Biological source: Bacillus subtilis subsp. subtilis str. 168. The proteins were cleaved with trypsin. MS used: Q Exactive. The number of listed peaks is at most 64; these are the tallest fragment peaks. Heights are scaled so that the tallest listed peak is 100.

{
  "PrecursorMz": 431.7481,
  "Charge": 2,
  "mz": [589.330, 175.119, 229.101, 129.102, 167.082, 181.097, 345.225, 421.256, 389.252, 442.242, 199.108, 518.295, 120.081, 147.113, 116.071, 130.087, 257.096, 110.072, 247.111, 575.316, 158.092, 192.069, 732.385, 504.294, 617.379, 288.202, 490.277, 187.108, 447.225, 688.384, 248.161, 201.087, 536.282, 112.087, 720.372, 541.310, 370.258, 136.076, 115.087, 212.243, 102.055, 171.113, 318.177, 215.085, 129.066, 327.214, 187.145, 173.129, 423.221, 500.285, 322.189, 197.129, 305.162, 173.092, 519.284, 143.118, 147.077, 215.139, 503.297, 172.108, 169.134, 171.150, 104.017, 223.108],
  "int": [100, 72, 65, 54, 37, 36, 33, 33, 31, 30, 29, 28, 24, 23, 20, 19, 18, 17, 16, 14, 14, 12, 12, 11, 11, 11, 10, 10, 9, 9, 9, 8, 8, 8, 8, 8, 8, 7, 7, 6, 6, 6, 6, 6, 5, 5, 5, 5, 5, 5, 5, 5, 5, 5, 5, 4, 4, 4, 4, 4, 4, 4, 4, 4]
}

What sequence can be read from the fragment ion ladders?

Neutral mass 861.482 Da (precursor m/z 431.7481, 2+).

The y ladder begins at 19.018 (water plus a proton) and is read from the C-terminus:
y1 175.119: +156.101 = R
y2 322.189: +147.070 = F
y3 421.256: +99.067 = V
y4 536.282: +115.026 = maybe D
Difference between MH+ and the last y ion: 326.21 = a gap (residues unknown)

The b-ion series, read from the N-terminus, with a start of 1.007 (one proton):
b2 171.113: +170.106 = a gap that fits A + V, or G + L/I (order open)
b3 327.214: +156.101 = R
b4 442.242: +115.028 = maybe D
b5 541.310: +99.068 = V
b6 688.384: +147.074 = F
MH+ minus water minus the last b ion: 156.09 = R

Result: [170.106 Da]R[115.028 Da]VFR, incomplete where a mass is shown.

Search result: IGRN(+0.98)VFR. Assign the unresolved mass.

170.106: IG, 170.106 by calculation
115.028: N(+0.98), 115.027 by calculation
The peptide's calculated mass is 861.482 Da.

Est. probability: 99%
Peaks accounted for: 175.12 = y1 | 421.26 = y3 | 442.24 = b4 | 120.08 = imm(F) | 158.09 = y1-NH3 | 732.39 = y6-NH3 | 688.38 = b6 | 536.28 = y4 | 112.09 = imm(R-NH3) | 541.31 = b5 | 171.11 = b2 | 327.21 = b3 | 322.19 = y2 | 305.16 = y2-NH3 | 143.12 = a2